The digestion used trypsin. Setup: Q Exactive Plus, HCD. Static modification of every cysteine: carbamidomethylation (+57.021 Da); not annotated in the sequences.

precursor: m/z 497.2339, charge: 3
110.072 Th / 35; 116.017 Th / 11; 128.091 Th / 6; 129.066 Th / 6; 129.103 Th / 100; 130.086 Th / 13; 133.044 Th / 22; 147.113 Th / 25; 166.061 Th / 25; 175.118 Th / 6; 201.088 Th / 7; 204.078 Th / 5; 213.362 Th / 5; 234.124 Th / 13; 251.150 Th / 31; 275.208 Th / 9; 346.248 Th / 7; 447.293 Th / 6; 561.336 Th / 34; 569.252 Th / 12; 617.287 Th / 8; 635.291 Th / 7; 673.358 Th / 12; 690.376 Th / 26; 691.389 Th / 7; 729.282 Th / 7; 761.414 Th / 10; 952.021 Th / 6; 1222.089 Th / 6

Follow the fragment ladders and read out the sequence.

The 3+ precursor at m/z 497.2339 corresponds to a neutral mass of 1488.680 Da.

y series, reading in from the C-terminus, initial value water plus a proton (19.018):
y1 147.113: +128.095 = K
y2 275.208: +128.095 = K
y3 346.248: +71.040 = A
y4 447.293: +101.045 = T
y5 561.336: +114.043 = N
y6 690.376: +129.040 = E
y7 761.414: +71.038 = A
What is left from the last y ion to MH+: 728.27 = a gap that this step does not resolve

The b ions, taken from the N-terminus, build up from a proton (1.007):
b2 251.150: +250.143 = a gap that may be H + L/I (this step gives no order)
b 569.252: +318.102 = a gap that this step does not resolve
b 729.282: +160.030 = C(+57.02)

Result: <gap 250.143><gap 318.102>CAENTAKK, incomplete where a mass is shown.

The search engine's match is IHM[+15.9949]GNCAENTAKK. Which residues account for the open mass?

IH weighs 250.143, for the gap of 250.143.
M[+15.9949]GN weighs 318.100, for the gap of 318.102.
Total: 1488.681 Da calculated, 1488.680 Da from the precursor.

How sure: 99%
Peak annotations: 129.103 y1-H2O; 110.072 immonium H; 561.336 y5; 251.150 b2; 690.376 y6; 147.113 y1; 133.044 immonium C(cam); 130.086 y1-NH3; 569.252 b5; 673.358 y6-NH3; 761.414 y7; 275.208 y2; 729.282 b6; 346.248 y3; 201.088 int. AE; 447.293 y4